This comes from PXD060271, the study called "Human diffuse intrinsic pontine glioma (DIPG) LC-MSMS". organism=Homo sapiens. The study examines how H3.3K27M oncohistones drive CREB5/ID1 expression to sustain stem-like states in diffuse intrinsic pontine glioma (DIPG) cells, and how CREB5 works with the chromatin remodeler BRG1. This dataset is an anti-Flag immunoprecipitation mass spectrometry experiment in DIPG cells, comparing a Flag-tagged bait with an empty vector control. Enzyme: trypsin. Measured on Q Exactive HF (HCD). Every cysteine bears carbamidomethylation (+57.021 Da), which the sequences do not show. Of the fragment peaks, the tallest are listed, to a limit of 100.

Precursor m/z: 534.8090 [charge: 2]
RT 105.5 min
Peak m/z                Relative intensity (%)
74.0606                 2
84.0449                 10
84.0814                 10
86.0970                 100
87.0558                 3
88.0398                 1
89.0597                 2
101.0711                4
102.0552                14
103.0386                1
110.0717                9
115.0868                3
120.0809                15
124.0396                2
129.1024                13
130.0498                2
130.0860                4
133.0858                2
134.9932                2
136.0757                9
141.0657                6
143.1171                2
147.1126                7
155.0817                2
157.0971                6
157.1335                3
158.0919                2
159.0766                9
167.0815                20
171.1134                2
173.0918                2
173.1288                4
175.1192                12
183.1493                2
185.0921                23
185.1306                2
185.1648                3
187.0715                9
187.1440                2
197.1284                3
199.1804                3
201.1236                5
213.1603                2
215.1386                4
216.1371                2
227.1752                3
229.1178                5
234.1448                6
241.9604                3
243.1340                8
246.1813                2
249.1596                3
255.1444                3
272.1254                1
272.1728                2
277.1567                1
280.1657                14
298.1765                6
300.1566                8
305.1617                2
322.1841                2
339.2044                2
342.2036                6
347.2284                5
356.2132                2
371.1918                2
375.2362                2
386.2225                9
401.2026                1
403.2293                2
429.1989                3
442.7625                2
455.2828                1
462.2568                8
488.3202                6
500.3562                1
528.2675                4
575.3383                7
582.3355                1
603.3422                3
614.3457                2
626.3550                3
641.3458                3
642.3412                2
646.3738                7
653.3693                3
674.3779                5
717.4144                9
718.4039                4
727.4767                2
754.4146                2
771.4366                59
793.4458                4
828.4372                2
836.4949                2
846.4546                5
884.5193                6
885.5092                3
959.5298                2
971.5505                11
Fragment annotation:
m/z 175.1192: y1 +R
m/z 375.2362: y3 +LS
m/z 488.3202: y4 +L
m/z 603.3422: y5 +D
m/z 674.3779: y6 +A
m/z 771.4366: y7 +P
m/z 386.2225: y7 2+
m/z 884.5193: y8 +L
m/z 442.7625: y8 2+
m/z 971.5505: y9 +S
m/z 185.0921: b2 +PS
m/z 298.1765: b3 +L
m/z 158.0919: y1-NH3
m/z 754.4146: y7-NH3
m/z 167.0815: b2-H2O
m/z 280.1657: b3-H2O
m/z 157.0971: a2
m/z 159.0766: int(AD-CO)
m/z 173.1288: int(SL-CO)
m/z 187.0715: int(AD)
m/z 199.1804: int(LL-CO)
m/z 201.1236: int(SL)
m/z 227.1752: int(LL)
m/z 229.1178: int(DL)
m/z 300.1566: int(ADL)
m/z 342.2036: int(DLL)
m/z 86.0970: Imm-L/I
m/z 88.0398: Imm-D
Sequences that fit:
- PSLPADLLSR (0.99)
Mods: none
Theoretical neutral mass: 1067.5975 Da
Share of listed intensity explained: 56%
Bond coverage: 8 of 9
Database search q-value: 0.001
From protein: Testis-expressed protein 10 (TEX10, Q9NXF1)
Protein positions: 626-635
Peptide ends: one end was not made by the enzyme
Residues the ladder does not order: L8-S9